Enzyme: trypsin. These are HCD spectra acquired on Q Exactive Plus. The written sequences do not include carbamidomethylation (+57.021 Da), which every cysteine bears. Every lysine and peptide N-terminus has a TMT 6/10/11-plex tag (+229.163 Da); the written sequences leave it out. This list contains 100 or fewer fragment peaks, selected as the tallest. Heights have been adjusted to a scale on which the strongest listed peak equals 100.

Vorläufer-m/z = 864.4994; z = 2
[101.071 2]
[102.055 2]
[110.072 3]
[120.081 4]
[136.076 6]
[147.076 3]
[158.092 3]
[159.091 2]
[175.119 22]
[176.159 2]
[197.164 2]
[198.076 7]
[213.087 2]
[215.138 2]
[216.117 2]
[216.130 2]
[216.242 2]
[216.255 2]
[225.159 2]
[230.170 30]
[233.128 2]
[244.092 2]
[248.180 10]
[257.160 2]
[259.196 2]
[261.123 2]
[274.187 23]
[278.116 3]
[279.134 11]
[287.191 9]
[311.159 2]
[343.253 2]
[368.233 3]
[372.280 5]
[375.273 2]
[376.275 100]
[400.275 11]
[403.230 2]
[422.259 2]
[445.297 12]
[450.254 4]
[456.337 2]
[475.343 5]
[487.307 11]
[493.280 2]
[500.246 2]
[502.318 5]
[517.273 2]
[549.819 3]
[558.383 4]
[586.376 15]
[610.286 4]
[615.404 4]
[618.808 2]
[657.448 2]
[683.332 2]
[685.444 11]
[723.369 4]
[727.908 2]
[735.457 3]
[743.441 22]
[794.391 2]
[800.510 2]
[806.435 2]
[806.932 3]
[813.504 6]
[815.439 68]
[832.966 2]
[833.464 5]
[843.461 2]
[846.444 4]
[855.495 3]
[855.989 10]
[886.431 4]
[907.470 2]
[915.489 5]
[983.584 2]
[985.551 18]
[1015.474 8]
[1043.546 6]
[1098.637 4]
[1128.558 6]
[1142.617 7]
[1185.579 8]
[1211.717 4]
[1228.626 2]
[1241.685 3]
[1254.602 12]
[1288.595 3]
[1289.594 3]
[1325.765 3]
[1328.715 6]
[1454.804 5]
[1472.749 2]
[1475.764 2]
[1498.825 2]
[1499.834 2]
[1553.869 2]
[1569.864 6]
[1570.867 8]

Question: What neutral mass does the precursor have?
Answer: The value is 1726.984 Da, the product of (m/z − 1.00728) and 2.

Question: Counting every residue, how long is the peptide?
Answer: It contains 14 residues.

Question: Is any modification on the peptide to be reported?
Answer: No, none to report.

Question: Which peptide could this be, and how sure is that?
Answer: GLSVVQGDLINEVR
Confidence: 99%

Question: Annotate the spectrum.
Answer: 230.170 whole tag | 274.187 y2 | 743.441 y6 | 175.119 y1 | 985.551 b8 | 586.376 b4 | 400.275 b2 | 685.444 b5 | 487.307 b3 | 855.989 parent-NH3++ | 287.191 b1 | 1142.617 y10 | 1328.715 y12 | 1043.546 y9 | 813.504 b6 | 372.280 a2 | 1454.804 b12 | 915.489 y8 | 1098.637 b9 | 558.383 a4 | 1211.717 b10 | 855.495 parent-H2O++ | 158.092 y1-NH3 | 1241.685 y11 | 1325.765 b11 | 257.160 y2-NH3 | 500.246 y4-NH3 | 517.273 y4 | 657.448 a5 | 101.071 imm(Q) | 259.196 a1 | 1553.869 b13 | 102.055 imm(E) | 403.230 y3

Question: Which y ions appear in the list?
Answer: y1, y2, y3, y4, y6, y8, y9, y10, y11 and y12.

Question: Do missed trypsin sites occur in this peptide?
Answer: No site was missed.

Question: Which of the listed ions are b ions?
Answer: b1, b2, b3, b4, b5, b6, b8, b9, b10, b11, b12 and b13.